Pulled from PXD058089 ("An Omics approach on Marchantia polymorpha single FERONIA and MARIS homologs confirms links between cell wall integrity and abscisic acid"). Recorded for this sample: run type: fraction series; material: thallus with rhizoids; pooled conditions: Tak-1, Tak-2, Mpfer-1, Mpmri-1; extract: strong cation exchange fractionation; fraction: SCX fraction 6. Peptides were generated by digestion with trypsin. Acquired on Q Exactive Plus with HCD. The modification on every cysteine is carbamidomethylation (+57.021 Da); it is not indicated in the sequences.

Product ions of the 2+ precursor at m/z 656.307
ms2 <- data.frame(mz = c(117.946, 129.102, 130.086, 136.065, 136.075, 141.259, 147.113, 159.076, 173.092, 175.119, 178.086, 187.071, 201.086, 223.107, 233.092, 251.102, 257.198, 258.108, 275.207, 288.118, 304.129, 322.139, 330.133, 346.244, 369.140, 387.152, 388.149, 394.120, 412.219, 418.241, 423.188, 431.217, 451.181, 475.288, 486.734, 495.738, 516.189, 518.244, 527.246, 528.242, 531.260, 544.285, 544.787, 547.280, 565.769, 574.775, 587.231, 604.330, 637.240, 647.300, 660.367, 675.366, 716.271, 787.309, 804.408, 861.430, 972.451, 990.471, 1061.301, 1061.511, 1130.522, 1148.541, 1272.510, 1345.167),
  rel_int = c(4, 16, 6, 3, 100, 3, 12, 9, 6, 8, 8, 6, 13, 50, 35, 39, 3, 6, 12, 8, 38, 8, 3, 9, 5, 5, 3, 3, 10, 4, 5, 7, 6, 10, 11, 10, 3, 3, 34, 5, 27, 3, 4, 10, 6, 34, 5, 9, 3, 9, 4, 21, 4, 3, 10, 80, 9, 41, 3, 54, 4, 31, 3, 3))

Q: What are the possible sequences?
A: YSAEGEAEEAKK (prob. 99%)

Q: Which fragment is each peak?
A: y1-H2O 129.102 | y1-NH3 130.086 | immonium Y 136.075 | y1 147.113 | internal SA 159.076 | internal AE-CO 173.092 | internal EG 187.071 | internal AE 201.086 | a2 223.107 | b2-H2O 233.092 | b2 251.102 | y2-H2O 257.198 | internal AEG 258.108 | y2 275.207 | internal SAE 288.118 | b3-H2O 304.129 | b3 322.139 | y3 346.244 | internal AEGE 387.152 | a4 423.188 | y8++ 431.217 | b4 451.181 | y4 475.288 | y9-H2O++ 486.734 | y9++ 495.738 | y10++ 531.260 | y11-H2O++ 565.769 | y11++ 574.775 | y5 604.330 | b6 637.240 | prec-H2O++ 647.300 | y6 675.366 | y7 804.408 | y8 861.430 | y9 990.471 | y10 1061.511 | y11-H2O 1130.522 | y11 1148.541

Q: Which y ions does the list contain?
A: y1, y2, y3, y4, y5, y6, y7, y8, y9, y10 and y11.

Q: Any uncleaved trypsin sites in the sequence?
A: The peptide has 1, after K11.